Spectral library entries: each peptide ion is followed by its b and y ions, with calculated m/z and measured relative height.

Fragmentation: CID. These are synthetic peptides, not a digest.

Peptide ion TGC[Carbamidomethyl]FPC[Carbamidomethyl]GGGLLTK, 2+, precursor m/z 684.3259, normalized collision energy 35
248.160 2 y2+
319.107 10 b3+
323.200 1 y7++
361.245 3 y3+
403.215 1 y8++
451.742 4 y9++
466.175 9 b4+
474.329 1 y4+
525.276 5 y10++
531.350 2 y5+
563.228 2 b5+
588.372 3 y6+
605.291 13 y11++
633.802 2 y12++
645.393 7 y7+
723.259 3 b6+
780.280 1 b7+
805.424 5 y8+
837.302 1 b8+
894.323 1 b9+
902.476 100 y9+
1007.407 3 b10+
1049.545 19 y10+
1120.491 5 b11+
1209.575 1 y11+
1221.539 4 b12+

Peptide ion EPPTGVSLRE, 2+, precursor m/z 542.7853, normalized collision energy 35
148.060 1 y1+
227.103 1 b2+
304.162 14 y2+
324.155 1 b3+
381.211 1 y7++
417.246 8 y3+
425.203 1 b4+
429.738 71 y8++
469.259 1 b9++
478.264 1 y9++
482.225 1 b5+
504.278 100 y4+
581.293 1 b6+
603.346 9 y5+
660.367 13 y6+
668.325 1 b7+
761.415 3 y7+
781.409 1 b8+
858.468 8 y8+
937.510 1 b9+
955.521 1 y9+

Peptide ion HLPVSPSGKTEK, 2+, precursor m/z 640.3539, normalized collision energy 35
251.150 30 b2+
276.155 1 y2+
316.182 1 b6++
325.179 1 y6++
348.203 1 b3+
359.698 1 b7++
377.203 1 y3+
388.208 1 b8++
417.222 1 y8++
447.271 1 b4+
452.256 1 b9++
466.756 1 y9++
502.780 1 b10++
505.298 1 y4+
515.282 6 y10++
534.303 1 b5+
562.320 1 y5+
567.301 3 b11++
571.824 8 y11++
631.356 35 b6+
649.352 1 y6+
718.388 1 b7+
746.404 2 y7+
775.410 1 b8+
833.436 2 y8+
903.505 2 b9+
932.505 1 y9+
1004.552 1 b10+
1029.557 100 y10+
1133.595 4 b11+
1142.642 1 y11+

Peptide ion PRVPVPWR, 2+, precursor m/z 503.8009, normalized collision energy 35
175.119 36 y1+
225.645 2 b4++
254.161 47 b2+
275.179 2 b5++
279.163 1 y4++
323.705 6 b6++
327.690 2 y5++
353.230 14 b3+
361.198 4 y2+
377.224 1 y6++
416.745 12 b7++
450.282 12 b4+
455.275 17 y7++
458.251 23 y3+
549.351 69 b5+
557.319 2 y4+
646.404 5 b6+
654.372 100 y5+
753.441 80 y6+
832.483 58 b7+
909.542 1 y7+

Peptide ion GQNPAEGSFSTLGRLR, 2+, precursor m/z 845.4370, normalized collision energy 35
288.203 8 y2+
300.130 4 b3+
397.183 5 b4+
444.304 4 y3+
468.220 6 b5+
475.283 6 y8++
501.326 8 y4+
547.309 100 y10++
597.263 25 b6+
614.410 12 y5+
647.349 5 y12++
654.284 5 b7+
695.875 86 y13++
701.839 6 b14++
715.457 20 y6+
741.316 10 b8+
752.897 36 y14++
758.381 15 b15++
802.489 26 y7+
816.926 37 y15++
888.385 7 b9+
949.558 9 y8+
975.417 3 b10+
1036.590 7 y9+
1076.464 67 b11+
1093.611 56 y10+
1189.548 8 b12+
1222.654 4 y11+
1246.570 10 b13+
1293.691 3 y12+
1390.744 8 y13+
1402.671 17 b14+
1504.787 4 y14+
1515.755 29 b15+

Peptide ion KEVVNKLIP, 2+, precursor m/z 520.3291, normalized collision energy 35
229.155 3 y2+
258.145 1 b2+
292.692 1 y5++
342.226 1 y6++
342.239 1 y3+
357.213 4 b3+
406.255 3 b7++
456.282 6 b4+
462.797 100 b8++
470.334 2 y4+
570.325 1 b5+
584.377 2 y5+
683.445 2 y6+
698.420 4 b6+
782.513 1 y7+
811.504 5 b7+
911.556 3 y8+
924.588 38 b8+

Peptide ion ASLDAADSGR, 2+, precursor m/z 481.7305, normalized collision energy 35
159.076 7 b2+
175.119 3 y1+
232.140 7 y2+
272.160 4 b3+
319.172 24 y3+
346.154 2 y7++
387.187 40 b4+
402.696 86 y8++
434.199 69 y4+
446.212 16 y9++
458.225 43 b5+
505.237 100 y5+
529.262 23 b6+
576.274 74 y6+
644.289 14 b7+
691.301 97 y7+
731.321 4 b8+
788.342 4 b9+
804.385 34 y8+
891.417 2 y9+

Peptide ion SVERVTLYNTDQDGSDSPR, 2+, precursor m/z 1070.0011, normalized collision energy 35
359.204 42 y3+
472.251 4 b4+
474.231 2 y4+
531.783 1 b9++
539.226 1 y10++
561.263 1 y5+
571.320 2 b5+
582.306 1 b10++
596.247 1 y11++
618.284 87 y6+
672.367 2 b6+
733.311 3 y7+
734.321 1 y13++
761.363 1 b13++
784.845 1 y14++
785.452 4 b7+
833.389 1 b15++
834.379 1 y15++
861.370 61 y8+
948.515 7 b8+
976.397 5 y9+
976.951 5 y17++
1026.485 3 y18++
1062.558 17 b9+
1077.444 1 y10+
1163.605 2 b10+
1191.487 8 y11+
1278.632 100 b11+
1354.551 10 y12+
1406.691 4 b12+
1467.635 4 y13+
1521.718 81 b13+
1568.682 6 y14+
1665.771 1 b15+
1667.751 4 y15+
1780.798 54 b16+
1867.830 3 b17+
1964.883 1 b18+

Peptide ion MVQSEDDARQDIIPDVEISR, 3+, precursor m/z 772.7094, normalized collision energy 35
231.116 1 b2+
262.151 1 y2+
359.175 2 b3+
375.235 2 y3+
408.217 32 y7++
446.207 1 b4+
464.759 5 y8++
504.278 3 y4+
516.724 1 b9++
521.301 1 y9++
575.249 2 b5+
580.754 1 b10++
603.346 6 y5+
638.267 17 b11++
642.843 2 y11++
690.276 9 b6+
694.809 59 b12++
718.373 5 y6+
720.894 4 y12++
751.351 70 b13++
756.412 6 y13++
799.878 1 b14++
805.303 1 b7+
813.926 1 y14++
815.426 100 y7+
857.391 1 b15++
871.439 10 y15++
876.340 1 b8+
906.925 1 b16++
928.510 18 y8+
935.961 5 y16++
971.447 1 b17++
979.477 20 y17++
1027.989 2 b18++
1032.442 2 b9+
1041.594 2 y9+
1043.506 16 y18++
1093.040 2 y19++
1156.621 1 y10+
1160.500 1 b10+
1275.527 2 b11+
1284.679 1 y11+
1388.611 5 b12+
1440.781 1 y12+
1501.695 10 b13+
1598.748 1 b14+